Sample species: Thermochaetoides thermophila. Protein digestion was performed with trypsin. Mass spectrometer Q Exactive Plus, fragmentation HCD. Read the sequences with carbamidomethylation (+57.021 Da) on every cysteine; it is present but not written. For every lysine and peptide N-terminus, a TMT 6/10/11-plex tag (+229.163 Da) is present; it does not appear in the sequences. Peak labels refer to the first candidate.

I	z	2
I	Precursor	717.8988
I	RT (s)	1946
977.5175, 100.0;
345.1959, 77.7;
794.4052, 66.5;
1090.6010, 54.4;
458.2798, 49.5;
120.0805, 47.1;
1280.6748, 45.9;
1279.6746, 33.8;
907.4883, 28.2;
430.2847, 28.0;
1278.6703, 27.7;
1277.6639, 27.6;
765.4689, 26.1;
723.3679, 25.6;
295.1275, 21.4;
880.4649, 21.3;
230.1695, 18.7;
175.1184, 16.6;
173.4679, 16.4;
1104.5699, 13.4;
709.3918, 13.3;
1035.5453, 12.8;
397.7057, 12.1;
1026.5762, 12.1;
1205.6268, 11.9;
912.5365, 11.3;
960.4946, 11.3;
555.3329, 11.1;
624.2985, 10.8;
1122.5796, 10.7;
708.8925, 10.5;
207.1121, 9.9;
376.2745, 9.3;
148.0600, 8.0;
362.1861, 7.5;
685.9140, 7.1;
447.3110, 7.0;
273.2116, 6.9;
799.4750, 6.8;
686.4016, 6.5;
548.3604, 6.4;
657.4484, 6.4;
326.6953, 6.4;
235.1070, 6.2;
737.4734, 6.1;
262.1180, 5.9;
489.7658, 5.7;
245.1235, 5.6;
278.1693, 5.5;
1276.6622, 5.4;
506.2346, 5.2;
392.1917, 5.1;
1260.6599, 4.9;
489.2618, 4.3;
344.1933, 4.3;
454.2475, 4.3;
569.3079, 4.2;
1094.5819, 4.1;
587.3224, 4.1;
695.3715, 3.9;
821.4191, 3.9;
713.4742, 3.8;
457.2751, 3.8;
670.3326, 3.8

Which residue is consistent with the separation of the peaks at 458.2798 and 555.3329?
Gap 97.0531: proline (P), residue mass 97.0528.

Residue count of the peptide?
10 residues.

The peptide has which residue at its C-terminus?
The residue is arginine (R).

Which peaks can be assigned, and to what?
175.1184: y1 +R
670.3326: y5
880.4649: y7 +PL
977.5175: y8 +P
489.2618: y8++
1090.6010: y9 +L
345.1959: b1 +D
458.2798: b2 +L
555.3329: b3 +P
765.4689: b5 +PL
912.5365: b6 +F
1026.5762: b7 +N
245.1235: y2-NH3
392.1917: y3-NH3
506.2346: y4-NH3
960.4946: y8-NH3
430.2847: a2
737.4734: a5
708.8925: prec-H2O++
709.3918: prec-NH3++
207.1121: int. FS-CO
235.1070: int. FS
262.1180: int. FN
569.3079: int. PPLFN
120.0805: imm F
230.1695: whole tag

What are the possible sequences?
* DLPPLFNFSR (near certain, 99%)